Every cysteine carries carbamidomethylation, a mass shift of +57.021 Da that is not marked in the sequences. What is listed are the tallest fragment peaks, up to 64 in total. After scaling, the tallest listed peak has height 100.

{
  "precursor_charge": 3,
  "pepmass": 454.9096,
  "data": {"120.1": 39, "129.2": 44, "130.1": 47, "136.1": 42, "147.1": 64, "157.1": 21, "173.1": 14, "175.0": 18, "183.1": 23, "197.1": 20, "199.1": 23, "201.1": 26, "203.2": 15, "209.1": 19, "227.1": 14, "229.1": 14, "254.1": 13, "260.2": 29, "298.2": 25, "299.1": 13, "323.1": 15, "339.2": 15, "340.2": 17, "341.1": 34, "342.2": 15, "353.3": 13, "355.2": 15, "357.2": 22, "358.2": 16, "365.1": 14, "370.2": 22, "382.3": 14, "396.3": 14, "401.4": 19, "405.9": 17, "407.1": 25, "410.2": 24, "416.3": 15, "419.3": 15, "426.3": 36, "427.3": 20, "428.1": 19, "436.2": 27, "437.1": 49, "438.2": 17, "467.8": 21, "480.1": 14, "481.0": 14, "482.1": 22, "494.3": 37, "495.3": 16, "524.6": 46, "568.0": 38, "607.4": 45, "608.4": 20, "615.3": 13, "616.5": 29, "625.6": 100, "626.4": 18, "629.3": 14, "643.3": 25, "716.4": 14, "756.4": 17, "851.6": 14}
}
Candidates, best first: {"SLPRNPSAS[+79.9663]LIK": "60%", "SLPRNPS[+79.9663]ASLIK": "30%", "S[+79.9663]LPRNPSASLIK": "5%"}
Too few site-determining ions to place the modification firmly.
Neutral mass: 1361.707 Da
Fragment matches for the first candidate: [(147.1, "y1"), (129.2, "y1-H2O"), (426.3, "a4 or y11^3"), (260.2, "y2"), (436.2, "b4-H2O"), (201.1, "b2"), (298.2, "b3"), (183.1, "b2-H2O"), (355.2, "y3-H2O"), (173.1, "a2")]

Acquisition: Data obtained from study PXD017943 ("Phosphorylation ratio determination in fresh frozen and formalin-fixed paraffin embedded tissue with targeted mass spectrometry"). The sample was taken from Homo sapiens. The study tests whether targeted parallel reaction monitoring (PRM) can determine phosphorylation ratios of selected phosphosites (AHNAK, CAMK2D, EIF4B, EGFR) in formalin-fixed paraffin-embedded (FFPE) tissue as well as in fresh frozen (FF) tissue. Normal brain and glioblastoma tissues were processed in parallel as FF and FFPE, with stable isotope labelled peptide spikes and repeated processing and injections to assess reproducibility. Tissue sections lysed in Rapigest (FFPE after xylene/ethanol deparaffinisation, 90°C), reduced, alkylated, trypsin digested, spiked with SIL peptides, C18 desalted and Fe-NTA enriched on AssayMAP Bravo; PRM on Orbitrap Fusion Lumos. The sample: material: fresh frozen brain tissue; clinical group: normal brain. Source instrument: Orbitrap Fusion Lumos. The fragment scans are low resolution (about ±0.5 m/z).